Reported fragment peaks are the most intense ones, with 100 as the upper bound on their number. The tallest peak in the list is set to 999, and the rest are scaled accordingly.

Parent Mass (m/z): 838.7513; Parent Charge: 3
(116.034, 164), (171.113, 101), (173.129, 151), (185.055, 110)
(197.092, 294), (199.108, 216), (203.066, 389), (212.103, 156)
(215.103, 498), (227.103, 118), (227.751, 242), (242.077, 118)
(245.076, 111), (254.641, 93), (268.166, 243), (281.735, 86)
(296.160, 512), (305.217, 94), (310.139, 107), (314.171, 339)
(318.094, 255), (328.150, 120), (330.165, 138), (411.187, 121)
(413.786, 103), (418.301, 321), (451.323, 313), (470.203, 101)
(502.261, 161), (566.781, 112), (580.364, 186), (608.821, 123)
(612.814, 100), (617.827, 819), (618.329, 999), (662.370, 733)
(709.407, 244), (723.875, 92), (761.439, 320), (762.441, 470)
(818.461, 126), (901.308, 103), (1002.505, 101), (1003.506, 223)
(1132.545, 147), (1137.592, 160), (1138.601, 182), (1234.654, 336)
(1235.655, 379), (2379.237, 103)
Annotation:
197.092,b2-18
215.103,b2
296.160,b3-18
305.217,tag ion
310.139,PET-18 internal
314.171,b3
328.150,PET internal
330.165,TVE internal
451.323,y1
580.364,y2
608.821,y8-18^2
617.827,y8^2
618.329,y8^2 iso1
709.407,y3
1137.592,y7
1138.601,y7 iso1
1234.654,y8
1235.655,y8 iso1
Hits:
#1 [Acetyl]-ATVEPETTPTPNPPTTEEEK[TMTpro] - 0.90
Calculated monoisotopic mass: 2513.2345 Da | Precursor error: -1.0 ppm | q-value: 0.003 | From protein: Eukaryotic translation initiation factor 4E (EIF4E, P06730) | Protein's organism: Homo sapiens | Measured neutral mass: 2513.232 Da | Order taken from the database: A1-T2, E4-N12, P14-E17

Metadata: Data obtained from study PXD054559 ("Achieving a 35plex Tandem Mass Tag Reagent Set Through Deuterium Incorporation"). The material is from Homo sapiens. Experimental condition: material: cells. Protease used: trypsin. Note that fragmentation was by HCD.